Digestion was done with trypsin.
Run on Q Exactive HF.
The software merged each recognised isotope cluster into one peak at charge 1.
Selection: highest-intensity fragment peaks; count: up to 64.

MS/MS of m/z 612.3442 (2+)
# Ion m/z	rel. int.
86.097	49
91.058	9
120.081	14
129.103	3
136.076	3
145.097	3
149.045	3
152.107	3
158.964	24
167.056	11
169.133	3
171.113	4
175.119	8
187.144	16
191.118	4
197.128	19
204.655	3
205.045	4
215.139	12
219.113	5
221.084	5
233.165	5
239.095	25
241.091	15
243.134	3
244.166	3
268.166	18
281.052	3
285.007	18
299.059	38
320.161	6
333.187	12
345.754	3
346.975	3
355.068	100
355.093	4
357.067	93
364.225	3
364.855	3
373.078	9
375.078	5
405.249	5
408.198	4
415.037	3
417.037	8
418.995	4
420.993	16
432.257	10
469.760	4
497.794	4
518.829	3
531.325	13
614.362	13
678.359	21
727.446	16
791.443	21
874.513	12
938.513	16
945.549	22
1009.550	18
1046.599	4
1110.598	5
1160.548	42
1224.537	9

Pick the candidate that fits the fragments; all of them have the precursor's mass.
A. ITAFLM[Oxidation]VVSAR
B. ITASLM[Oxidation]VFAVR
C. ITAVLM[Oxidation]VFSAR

Answer: A

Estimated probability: 99%
Peak labels: 86.097 -> L/I immonium | 120.081 -> F immonium | 175.119 -> y1 | 187.144 -> a2 | 197.128 -> b2-H2O | 215.139 -> b2 | 268.166 -> b3-H2O | 320.161 -> internal TAF | 333.187 -> y3 | 408.198 -> internal FLM[Oxidation] | 432.257 -> y4 | 469.760 -> y8²⁺ | 531.325 -> y5 | 614.362 -> y6-CH4SO | 678.359 -> y6 | 727.446 -> y7-CH4SO | 791.443 -> y7 | 874.513 -> y8-CH4SO | 938.513 -> y8 | 945.549 -> y9-CH4SO | 1009.550 -> y9 | 1046.599 -> y10-CH4SO | 1110.598 -> y10